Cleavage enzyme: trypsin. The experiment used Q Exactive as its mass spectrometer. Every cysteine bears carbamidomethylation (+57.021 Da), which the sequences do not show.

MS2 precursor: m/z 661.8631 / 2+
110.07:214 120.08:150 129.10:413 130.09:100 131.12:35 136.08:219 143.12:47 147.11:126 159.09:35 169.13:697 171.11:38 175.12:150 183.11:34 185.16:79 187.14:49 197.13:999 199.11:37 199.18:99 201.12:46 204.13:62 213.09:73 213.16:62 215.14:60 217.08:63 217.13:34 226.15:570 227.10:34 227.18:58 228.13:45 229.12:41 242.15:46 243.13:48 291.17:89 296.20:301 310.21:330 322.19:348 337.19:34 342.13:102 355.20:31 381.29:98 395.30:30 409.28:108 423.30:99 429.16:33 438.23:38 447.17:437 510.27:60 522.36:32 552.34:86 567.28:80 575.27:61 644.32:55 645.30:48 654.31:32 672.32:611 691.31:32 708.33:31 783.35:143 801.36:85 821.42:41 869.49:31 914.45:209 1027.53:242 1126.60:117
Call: VPVILEPKPDES 99%
Modifications: none; Precursor error: -1.0 ppm; Stretches of unproven order: V1-P2, P9-S12
Labelled peaks:
447.17 y4
575.27 y5 +K
672.32 y6 +P
801.36 y7 +E
914.45 y8 +L
1027.53 y9 +I
1126.60 y10 +V
197.13 b2 +VP
296.20 b3 +V
409.28 b4 +I
522.36 b5 +L
217.08 y2-H2O
429.16 y4-H2O
654.31 y6-H2O
783.35 y7-H2O
169.13 a2
381.29 a4
185.16 internal VI-CO
199.11 internal EP-CO
213.09 internal PD
213.16 internal VI
215.14 internal LE-CO
226.15 internal PK
227.10 internal EP
243.13 internal LE
310.21 internal PVI
337.19 internal EPK-H2O
342.13 internal PDE
355.20 internal EPK
423.30 internal PVIL
438.23 internal PKPD
552.34 internal PVILE
567.28 internal PKPDE